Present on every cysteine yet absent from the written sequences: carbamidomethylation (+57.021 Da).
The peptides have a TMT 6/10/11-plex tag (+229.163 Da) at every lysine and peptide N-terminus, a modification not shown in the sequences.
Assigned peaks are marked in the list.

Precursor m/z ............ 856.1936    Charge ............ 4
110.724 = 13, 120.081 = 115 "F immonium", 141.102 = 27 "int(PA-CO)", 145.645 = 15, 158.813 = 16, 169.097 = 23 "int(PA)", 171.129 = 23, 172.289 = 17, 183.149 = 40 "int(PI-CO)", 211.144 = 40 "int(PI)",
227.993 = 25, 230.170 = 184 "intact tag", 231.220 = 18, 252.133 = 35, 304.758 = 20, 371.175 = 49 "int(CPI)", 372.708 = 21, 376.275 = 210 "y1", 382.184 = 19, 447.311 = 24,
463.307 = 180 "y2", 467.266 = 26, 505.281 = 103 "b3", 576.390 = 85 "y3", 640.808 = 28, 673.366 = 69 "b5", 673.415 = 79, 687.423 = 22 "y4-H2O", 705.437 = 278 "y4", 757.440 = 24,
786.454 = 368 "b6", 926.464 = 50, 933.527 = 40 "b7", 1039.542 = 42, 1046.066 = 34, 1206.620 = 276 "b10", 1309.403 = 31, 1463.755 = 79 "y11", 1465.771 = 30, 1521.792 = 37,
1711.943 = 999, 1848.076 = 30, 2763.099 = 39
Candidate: SSTPAIFASDPATCPIIPGCETTIEISK
Est. probability: 0.90
Close rivals: none
PTMs: only the fixed ones; Elemental formula: C144[13C]8H247N33[15N]2O49S2; Calculated monoisotopic mass: 3420.7562 Da; Share of listed intensity explained: 56%; Cleavages seen: 10 of 27; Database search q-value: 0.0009; Protein match: Multiple PDZ domain protein (MPDZ, O75970); Neutral mass: 3420.745 Da; Residues whose order the peaks leave open: S1-T3, P4-A5, A8-D10, P11-I17, P18-I24

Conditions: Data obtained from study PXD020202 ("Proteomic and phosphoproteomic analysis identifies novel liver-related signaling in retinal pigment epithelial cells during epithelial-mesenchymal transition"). Species of origin: Homo sapiens. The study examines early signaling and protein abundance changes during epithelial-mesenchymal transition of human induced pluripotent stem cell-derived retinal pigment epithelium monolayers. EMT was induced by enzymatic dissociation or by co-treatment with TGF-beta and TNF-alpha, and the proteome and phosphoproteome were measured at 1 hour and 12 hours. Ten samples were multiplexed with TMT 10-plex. Experimental condition: strain: hiPSC-derived retinal pigment epithelium (from IMR-90 fibroblast iPSCs); material: cells. Proteolysis: trypsin. The mass spectrometer used for acquisition was Q Exactive. Note that fragments of known charge are reported as if singly charged.